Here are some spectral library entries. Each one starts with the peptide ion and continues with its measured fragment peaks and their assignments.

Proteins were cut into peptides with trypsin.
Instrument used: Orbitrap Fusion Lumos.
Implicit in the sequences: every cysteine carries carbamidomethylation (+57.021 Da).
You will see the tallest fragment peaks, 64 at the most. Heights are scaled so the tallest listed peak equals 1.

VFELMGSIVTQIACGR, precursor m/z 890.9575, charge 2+
102.572  0.018
110.071  0.042
120.081  0.216 Imm-F
122.149  0.030
129.064  0.025
129.102  0.096
134.655  0.026
136.075  0.068
175.119  0.040 y1+
199.179  0.038
215.138  0.043 internal EL-CO
219.148  0.245 a2+
232.141  0.040 y2+
240.133  0.043
243.132  0.073 internal EL
245.131  0.043 internal LM
247.143  0.365 b2+
277.118  0.138 internal FE
285.158  0.041
375.144  0.036 y3-NH3+
376.138  0.046
376.187  0.376 b3+
390.204  0.101 internal FEL
392.173  0.073 y3+
414.201  0.035
418.199  0.036
433.209  0.032
463.210  0.109 y4+
464.282  0.033
489.270  0.088 b4+
576.297  0.095 y5+
704.347  0.119 y6+
805.398  0.392 y7+
874.451  0.041
883.463  0.035
904.464  0.494 y8+
906.483  0.047
1017.548  0.188 y9+
1048.961  0.044
1104.589  0.116 y10+
1105.573  0.061
1122.873  0.036
1143.596  0.043 y11-H2O+
1161.599  1.000 y11+
1292.634  0.477 y12+
1535.769  0.058
Probability correct: 99%